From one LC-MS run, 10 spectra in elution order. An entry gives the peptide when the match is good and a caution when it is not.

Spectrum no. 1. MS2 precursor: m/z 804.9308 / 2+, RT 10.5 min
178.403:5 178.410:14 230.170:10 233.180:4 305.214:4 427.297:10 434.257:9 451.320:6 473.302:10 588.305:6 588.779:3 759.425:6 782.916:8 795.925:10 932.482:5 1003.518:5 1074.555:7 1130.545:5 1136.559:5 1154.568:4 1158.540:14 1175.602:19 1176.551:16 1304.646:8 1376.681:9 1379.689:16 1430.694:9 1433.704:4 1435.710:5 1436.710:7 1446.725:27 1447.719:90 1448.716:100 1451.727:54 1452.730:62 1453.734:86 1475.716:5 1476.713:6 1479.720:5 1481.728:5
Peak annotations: 451.320 -> y1, 932.482 -> y5, 1003.518 -> y6, 1074.555 -> y7, 1175.602 -> y8, 588.305 -> y8^2+, 434.257 -> b1, 1158.540 -> b8, 1130.545 -> a8, 795.925 -> precursor-H2O^2+, 305.214 -> tag ion
What it could be:
- [TMTpro]-ETAAAC[Carbamidomethyl]VEK[TMTpro] plus a sodium ion in place of a proton (+21.982 Da), site not determined (40%)

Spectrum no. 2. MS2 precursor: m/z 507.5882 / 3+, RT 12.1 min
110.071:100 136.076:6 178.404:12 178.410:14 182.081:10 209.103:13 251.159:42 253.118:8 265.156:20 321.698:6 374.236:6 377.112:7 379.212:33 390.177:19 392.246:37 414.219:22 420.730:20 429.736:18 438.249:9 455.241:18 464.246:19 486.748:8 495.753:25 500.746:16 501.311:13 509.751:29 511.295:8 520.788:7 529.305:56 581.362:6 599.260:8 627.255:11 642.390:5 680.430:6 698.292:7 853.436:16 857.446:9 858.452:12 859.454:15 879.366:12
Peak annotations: 182.081 -> y1, 253.118 -> y2, 390.177 -> y3, 879.366 -> y7, 392.246 -> b1, 529.305 -> b2, 265.156 -> b2^2+, 642.390 -> b3, 321.698 -> b3^2+, 379.212 -> b4^2+, 429.736 -> b5^2+, 509.751 -> b6^2+, 511.295 -> b2-H2O, 420.730 -> b5-H2O^2+, 500.746 -> b6-H2O^2+, 501.311 -> a2, 209.103 -> internal-HA, 377.112 -> internal-DTC[Carbamidomethyl], 110.071 -> immonium H, 136.076 -> immonium Y
What it could be:
- [TMTpro]-SHIDTC[Carbamidomethyl]LHAY (99%)

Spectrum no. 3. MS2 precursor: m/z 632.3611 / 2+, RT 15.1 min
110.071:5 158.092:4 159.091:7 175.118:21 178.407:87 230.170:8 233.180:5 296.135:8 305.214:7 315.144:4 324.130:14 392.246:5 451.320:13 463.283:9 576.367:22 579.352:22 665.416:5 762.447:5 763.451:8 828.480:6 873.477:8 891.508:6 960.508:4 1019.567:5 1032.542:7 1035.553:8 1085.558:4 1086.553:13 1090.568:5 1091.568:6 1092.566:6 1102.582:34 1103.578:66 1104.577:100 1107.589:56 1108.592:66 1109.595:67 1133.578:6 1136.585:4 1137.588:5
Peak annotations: 175.118 -> y1, 392.246 -> b1, 463.283 -> b2, 576.367 -> b3, 762.447 -> b4, 158.092 -> y1-NH3, 873.477 -> b5-NH3, 159.091 -> immonium W, 305.214 -> tag ion
What it could be:
- [TMTpro]-SAIWQQAR (75%)

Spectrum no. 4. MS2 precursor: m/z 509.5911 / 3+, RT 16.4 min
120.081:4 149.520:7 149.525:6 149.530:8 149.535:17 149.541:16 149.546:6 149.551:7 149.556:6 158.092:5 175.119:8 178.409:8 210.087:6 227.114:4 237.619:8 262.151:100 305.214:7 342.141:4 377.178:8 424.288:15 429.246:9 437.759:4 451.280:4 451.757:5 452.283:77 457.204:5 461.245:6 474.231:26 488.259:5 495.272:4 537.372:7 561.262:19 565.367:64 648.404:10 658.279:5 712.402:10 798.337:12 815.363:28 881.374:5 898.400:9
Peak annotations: 175.119 -> y1, 262.151 -> y2, 377.178 -> y3, 474.231 -> y4, 237.619 -> y4^2+, 561.262 -> y5, 815.363 -> y8, 452.283 -> b1, 565.367 -> b2, 712.402 -> b3, 158.092 -> y1-NH3, 457.204 -> y4-NH3, 658.279 -> y6-NH3, 798.337 -> y8-NH3, 898.400 -> y9-CH4SO, 648.404 -> b3-CH4SO, 424.288 -> a1, 537.372 -> a2, 488.259 -> precursor-CH4SO^3+, 342.141 -> internal-GT[Dehydrated]NS, 120.081 -> immonium F, 305.214 -> tag ion
What it could be:
- [TMTpro]-FLM[Oxidation]GT[Dehydrated]NSPDSR (90%)

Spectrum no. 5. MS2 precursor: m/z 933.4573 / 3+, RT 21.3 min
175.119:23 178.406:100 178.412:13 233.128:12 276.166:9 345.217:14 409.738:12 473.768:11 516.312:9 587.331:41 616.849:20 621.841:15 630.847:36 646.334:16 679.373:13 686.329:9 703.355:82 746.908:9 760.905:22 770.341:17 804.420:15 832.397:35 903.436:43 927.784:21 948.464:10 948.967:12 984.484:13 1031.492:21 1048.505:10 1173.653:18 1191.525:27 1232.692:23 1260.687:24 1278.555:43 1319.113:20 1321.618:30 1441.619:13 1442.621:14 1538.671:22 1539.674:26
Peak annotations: none made
What it could be: none found

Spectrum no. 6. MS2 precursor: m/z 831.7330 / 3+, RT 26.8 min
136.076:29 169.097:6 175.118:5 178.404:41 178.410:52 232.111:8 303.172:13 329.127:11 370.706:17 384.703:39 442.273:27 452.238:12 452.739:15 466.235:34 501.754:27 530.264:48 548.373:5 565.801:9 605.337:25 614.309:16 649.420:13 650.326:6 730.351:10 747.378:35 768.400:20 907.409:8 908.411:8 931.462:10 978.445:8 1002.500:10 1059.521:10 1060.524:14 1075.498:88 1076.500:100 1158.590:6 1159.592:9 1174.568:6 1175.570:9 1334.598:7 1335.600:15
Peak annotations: 175.118 -> y1, 650.326 -> y5, 747.378 -> y6, 907.409 -> y7, 978.445 -> y8, 1075.498 -> y9, 1174.568 -> y10, 1334.598 -> y11, 442.273 -> b1, 605.337 -> b2, 303.172 -> b2^2+, 768.400 -> b3, 384.703 -> b3^2+, 931.462 -> b4, 466.235 -> b4^2+, 1002.500 -> b5, 501.754 -> b5^2+, 1059.521 -> b6, 530.264 -> b6^2+, 1158.590 -> b7, 730.351 -> y6-NH3, 169.097 -> internal-PA, 329.127 -> internal-PAC[Carbamidomethyl], 136.076 -> immonium Y, 908.411 -> y7 isotope, 1060.524 -> b6 isotope, 1076.500 -> y9 isotope, 1159.592 -> b7 isotope, 1175.570 -> y10 isotope, 1335.600 -> y11 isotope
What it could be:
- [TMTpro]-HYYYAGVC[Carbamidomethyl]VPAC[Carbamidomethyl]PPNTYR via the M+1 peak (99%)

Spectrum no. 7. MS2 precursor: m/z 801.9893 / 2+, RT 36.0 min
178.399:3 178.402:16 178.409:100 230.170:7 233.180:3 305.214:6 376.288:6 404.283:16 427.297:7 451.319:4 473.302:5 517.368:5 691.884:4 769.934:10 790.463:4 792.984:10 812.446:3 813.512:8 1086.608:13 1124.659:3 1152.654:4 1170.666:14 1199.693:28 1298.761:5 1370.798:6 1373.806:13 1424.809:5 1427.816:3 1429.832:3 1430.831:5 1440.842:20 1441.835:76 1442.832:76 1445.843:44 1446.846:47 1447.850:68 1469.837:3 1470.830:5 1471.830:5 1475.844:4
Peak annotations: 451.319 -> y1, 1086.608 -> y7, 1199.693 -> y8, 404.283 -> b1, 517.368 -> b2, 812.446 -> b5, 1152.654 -> b8, 376.288 -> a1, 1124.659 -> a8, 792.984 -> precursor-H2O^2+, 305.214 -> tag ion
What it could be:
- [TMTpro]-VIGSELVQK[TMTpro] + a sodium ion in place of a proton (+21.982 Da) (site open) (40%)

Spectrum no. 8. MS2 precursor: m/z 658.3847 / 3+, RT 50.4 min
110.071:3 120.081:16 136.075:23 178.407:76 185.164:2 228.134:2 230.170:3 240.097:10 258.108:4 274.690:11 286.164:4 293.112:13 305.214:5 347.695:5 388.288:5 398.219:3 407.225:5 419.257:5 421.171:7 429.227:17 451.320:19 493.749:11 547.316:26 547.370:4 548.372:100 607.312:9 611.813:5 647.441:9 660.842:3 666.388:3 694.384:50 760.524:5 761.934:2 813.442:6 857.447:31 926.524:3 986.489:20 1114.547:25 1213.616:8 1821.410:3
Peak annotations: 451.320 -> y1, 548.372 -> y2, 274.690 -> y2^2+, 647.441 -> y3, 760.524 -> y4, 419.257 -> b1, 547.316 -> b2, 694.384 -> b3, 857.447 -> b4, 986.489 -> b5, 1114.547 -> b6, 1213.616 -> b7, 666.388 -> a3, 228.134 -> internal-QV, 240.097 -> internal-EQ-H2O, 258.108 -> internal-EQ, 293.112 -> internal-YE, 421.171 -> internal-YEQ, 120.081 -> immonium F, 136.075 -> immonium Y, 305.214 -> tag ion
What it could be:
- [TMTpro]-NQFYEQVLVPK[TMTpro] (99%)

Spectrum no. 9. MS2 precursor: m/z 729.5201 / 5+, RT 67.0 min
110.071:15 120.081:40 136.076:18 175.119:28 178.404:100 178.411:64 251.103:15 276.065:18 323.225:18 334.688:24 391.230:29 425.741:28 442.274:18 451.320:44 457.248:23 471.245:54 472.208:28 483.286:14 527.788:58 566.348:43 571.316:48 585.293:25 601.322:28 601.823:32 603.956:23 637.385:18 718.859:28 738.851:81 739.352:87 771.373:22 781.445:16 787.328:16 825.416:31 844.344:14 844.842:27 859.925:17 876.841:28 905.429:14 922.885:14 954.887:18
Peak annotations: 175.119 -> y1, 472.208 -> y3, 585.293 -> y4, 771.373 -> y5, 442.274 -> b1, 571.316 -> b2, 334.688 -> b3^2+, 391.230 -> b4^2+, 471.245 -> b5^2+, 527.788 -> b6^2+, 601.322 -> b7^2+, 110.071 -> immonium H, 120.081 -> immonium F, 136.076 -> immonium Y, 601.823 -> b7^2+ isotope
What it could be:
- [TMTpro]-HEPLC[Carbamidomethyl]IFC[Carbamidomethyl]ELMGVDYEEM[Oxidation]C[Carbamidomethyl]HWLC[Carbamidomethyl]HR via the M+2 peak (55%)
- [TMTpro]-HEPLC[Carbamidomethyl]IFC[Carbamidomethyl]ELM[Oxidation]GVDYEEMC[Carbamidomethyl]HWLC[Carbamidomethyl]HR via the M+2 peak (35%)

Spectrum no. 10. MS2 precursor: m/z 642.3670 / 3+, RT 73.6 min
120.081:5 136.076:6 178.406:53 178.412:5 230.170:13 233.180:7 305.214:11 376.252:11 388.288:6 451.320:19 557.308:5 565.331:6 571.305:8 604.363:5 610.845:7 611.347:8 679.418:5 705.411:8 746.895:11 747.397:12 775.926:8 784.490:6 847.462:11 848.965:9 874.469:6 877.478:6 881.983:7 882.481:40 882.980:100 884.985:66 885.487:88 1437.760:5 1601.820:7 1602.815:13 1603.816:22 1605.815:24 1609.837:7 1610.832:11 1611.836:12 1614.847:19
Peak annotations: 451.320 -> y1, 784.490 -> y4, 610.845 -> y8^2+, 376.252 -> b1, 705.411 -> b4, 136.076 -> immonium Y, 305.214 -> tag ion, 611.347 -> y8^2+ isotope
What it could be:
- [TMTpro]-ALSEALTELGYK[TMTpro] plus a sodium ion in place of a proton (+21.982 Da), site not determined (40%)

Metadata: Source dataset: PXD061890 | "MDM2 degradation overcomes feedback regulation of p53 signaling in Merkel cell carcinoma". The sample was sourced from Homo sapiens. Protease: trypsin. Instrument: Orbitrap Fusion Lumos, HCD.